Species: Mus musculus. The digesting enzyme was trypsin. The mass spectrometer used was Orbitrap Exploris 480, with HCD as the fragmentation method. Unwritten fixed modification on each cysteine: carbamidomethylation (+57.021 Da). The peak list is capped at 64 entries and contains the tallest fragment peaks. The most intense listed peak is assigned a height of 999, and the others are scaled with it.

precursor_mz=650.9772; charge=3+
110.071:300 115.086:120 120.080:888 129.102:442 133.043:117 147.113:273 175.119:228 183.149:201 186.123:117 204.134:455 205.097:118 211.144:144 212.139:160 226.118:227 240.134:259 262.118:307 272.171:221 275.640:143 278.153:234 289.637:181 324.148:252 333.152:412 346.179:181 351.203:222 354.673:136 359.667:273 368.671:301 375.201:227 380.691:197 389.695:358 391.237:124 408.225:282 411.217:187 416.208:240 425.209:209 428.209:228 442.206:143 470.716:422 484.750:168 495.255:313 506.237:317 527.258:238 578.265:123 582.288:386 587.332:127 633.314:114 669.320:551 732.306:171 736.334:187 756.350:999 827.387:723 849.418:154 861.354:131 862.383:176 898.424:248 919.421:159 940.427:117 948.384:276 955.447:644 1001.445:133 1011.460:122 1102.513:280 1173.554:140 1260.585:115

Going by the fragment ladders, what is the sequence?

Precursor record: m/z 650.9772 | charge 3+ | neutral mass 1949.910 Da.

y fragments, read from the C-terminus, starting with one water and one proton (19.018):
y1 147.113: +128.095 = K
y2 204.134: +57.021 = G
y3 351.203: +147.069 = F
y4 408.225: +57.022 = G
y5 495.255: +87.030 = S
y6 582.288: +87.033 = S
y7 669.320: +87.032 = S
y8 756.350: +87.030 = S
y9 827.387: +71.037 = A
y10 898.424: +71.037 = A
y11 955.447: +57.023 = G
y12 1102.513: +147.066 = F
y13 1173.554: +71.041 = A
y14 1260.585: +87.031 = S
Mass difference, last y ion to MH+: 690.33 = a gap (residues unknown)

Stepping through the b ions from the N-terminus, beginning from a proton (1.007):
b2 211.144: +210.137 = a gap (could be L/I + P, in either order)
b 849.418: +638.274 = a gap (residues unknown)

The complement of y 1260.585 lies 480.20 from b 211.144: a gap (residues unknown)

These singly charged ions give only part of the sequence: <gap 210.137><gap 480.20>SAFGAASSSSGFGK.

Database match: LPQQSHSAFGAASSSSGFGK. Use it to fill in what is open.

210.137 Da is LP, whose residues add up to 210.137.
480.20 Da is QQSH, whose residues add up to 480.208.
The peptide's calculated mass is 1949.923 Da.

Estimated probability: 90%
Peak assignments:
- imm H, 110.071
- imm F, 120.080
- y1-H2O, 129.102
- y1, 147.113
- a2, 183.149
- y2-H2O, 186.123
- y2, 204.134
- int. FG, 205.097
- b2, 211.144
- int. PQ, 226.118
- int. GFG, 262.118
- b6++, 346.179
- y3, 351.203
- b7-H2O++, 380.691
- b7++, 389.695
- y4, 408.225
- b8-H2O++, 416.208
- y5, 495.255
- b10++, 527.258
- int. PQQSH, 578.265
- y6, 582.288
- y7, 669.320
- y8, 756.350
- y9, 827.387
- b8, 849.418
- y18-NH3++, 862.383
- y10, 898.424
- y19++, 919.421
- y11, 955.447
- y12, 1102.513
- y13, 1173.554
- y14, 1260.585